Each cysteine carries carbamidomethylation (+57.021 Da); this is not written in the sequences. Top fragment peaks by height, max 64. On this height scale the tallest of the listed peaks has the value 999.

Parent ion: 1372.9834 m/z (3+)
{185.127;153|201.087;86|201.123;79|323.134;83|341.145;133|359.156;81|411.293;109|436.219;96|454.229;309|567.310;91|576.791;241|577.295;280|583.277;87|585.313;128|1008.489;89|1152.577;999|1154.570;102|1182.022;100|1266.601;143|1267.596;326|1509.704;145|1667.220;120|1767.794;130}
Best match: EAASLLEAGEER[Label:13C(6)15N(4)]PGEQSQGTQSQGSALQDPECFAHLLR[Label:13C(6)15N(4)] - about even, 60%
Interpreted peaks:
185.127,y1
201.087,b2
201.123,SL internal
341.145,b4-H2O
359.156,b4
411.293,y3
454.229,b5-H2O
567.310,b6-H2O
576.791,y9++
577.295,y9++ iso1
585.313,b6
1152.577,y9
1266.601,b12
1267.596,y10
1667.220,b32-H2O++

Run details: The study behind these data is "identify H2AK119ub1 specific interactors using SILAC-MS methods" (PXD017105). Species sampled: Homo sapiens. Experimental condition: strain: HEK293T; material: nuclear extract pull-down; extract: mononucleosome pull-down, in-gel digest; bait: H2AK119ub1 mononucleosome and unmodified H2A mononucleosome mixed. The digest was prepared with trypsin. Run on Q Exactive, fragmented with HCD.